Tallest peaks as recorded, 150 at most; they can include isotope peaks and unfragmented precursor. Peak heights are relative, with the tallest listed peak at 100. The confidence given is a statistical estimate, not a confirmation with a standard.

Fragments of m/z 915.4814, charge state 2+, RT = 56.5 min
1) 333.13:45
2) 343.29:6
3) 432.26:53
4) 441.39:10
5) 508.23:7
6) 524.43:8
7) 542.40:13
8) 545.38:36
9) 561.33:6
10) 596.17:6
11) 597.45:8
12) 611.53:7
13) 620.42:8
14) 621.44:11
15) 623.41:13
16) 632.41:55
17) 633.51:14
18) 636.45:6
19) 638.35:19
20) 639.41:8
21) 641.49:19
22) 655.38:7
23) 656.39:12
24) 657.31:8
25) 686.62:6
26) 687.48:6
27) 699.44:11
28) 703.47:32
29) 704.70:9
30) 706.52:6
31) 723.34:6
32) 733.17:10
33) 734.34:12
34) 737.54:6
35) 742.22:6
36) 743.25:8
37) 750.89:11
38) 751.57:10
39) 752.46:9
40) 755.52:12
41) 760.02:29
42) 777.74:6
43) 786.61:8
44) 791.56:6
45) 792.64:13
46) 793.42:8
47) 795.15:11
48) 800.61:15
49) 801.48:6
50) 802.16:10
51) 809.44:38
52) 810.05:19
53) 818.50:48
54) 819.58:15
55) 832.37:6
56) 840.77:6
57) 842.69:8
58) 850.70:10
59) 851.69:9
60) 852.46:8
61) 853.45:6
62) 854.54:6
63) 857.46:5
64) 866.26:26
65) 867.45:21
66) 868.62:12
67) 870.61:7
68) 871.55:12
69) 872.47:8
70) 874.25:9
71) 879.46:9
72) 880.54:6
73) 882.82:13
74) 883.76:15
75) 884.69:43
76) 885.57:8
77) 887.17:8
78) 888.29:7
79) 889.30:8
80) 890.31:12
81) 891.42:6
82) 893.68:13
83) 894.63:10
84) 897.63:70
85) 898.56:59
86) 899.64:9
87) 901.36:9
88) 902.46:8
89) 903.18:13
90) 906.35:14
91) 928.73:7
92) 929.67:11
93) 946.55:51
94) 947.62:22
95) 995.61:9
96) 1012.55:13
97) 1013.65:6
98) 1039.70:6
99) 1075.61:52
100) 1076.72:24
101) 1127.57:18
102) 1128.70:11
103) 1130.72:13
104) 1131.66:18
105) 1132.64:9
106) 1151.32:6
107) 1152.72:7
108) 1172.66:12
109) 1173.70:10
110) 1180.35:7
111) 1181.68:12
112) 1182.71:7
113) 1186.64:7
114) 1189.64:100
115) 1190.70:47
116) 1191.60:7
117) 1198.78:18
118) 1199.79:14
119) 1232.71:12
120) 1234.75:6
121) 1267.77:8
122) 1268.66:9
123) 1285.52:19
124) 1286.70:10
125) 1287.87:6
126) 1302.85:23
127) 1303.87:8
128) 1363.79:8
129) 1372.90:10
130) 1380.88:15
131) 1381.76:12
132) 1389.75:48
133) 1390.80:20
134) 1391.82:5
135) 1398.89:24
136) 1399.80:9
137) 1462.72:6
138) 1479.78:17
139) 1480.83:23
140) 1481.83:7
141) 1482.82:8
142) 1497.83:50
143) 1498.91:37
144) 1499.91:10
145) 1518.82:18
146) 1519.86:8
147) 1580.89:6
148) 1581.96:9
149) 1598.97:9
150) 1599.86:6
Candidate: VLVESLNEQDASLVTGR
Conf.: 0.99
Mods: none | Formula: C77H132N22O29 | Precursor error: -2.6 ppm | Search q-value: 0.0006 | Order not shown by the fragments: V1-L2, G16-R17
Peaks accounted for: 1189.64 = y11, 632.41 = y6, 432.26 = y4, 1075.61 = y10, 946.55 = y9, 1497.83 = b14, 1389.75 = y13, 818.50 = y8, 1190.70 = y11+i, 333.13 = y3, 809.44 = y15^2, 1498.91 = b14+i, 545.38 = y5, 703.47 = y7, 760.02 = y14^2, 1398.89 = b13, 1076.72 = y10+i, 1302.85 = y12, 1480.83 = b14-17, 947.62 = y9+i, 1390.80 = y13+i, 641.49 = b6, 1198.78 = b11, 1127.57 = b10, 1518.82 = y14, 1479.78 = b14-18, 819.58 = y8+i, 633.51 = y6+i, 1199.79 = b11+i, 1012.55 = b9, 623.41 = b6-18, 755.52 = b7, 1128.70 = b10+i, 441.39 = b4, 1399.80 = b13+i, 1598.97 = b15, 1268.66 = b12-17, 1519.86 = y14+i, 1303.87 = y12+i, 1481.83 = b14-17+i, 1013.65 = b9+i, 1580.89 = b15-18, 737.54 = b7-18

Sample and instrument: Sample conditions: medium: YCFA medium. The proteins were cleaved with trypsin. The technique used to fragment the peptides was CID. Fragment masses are of low resolution, good to about 0.5 m/z.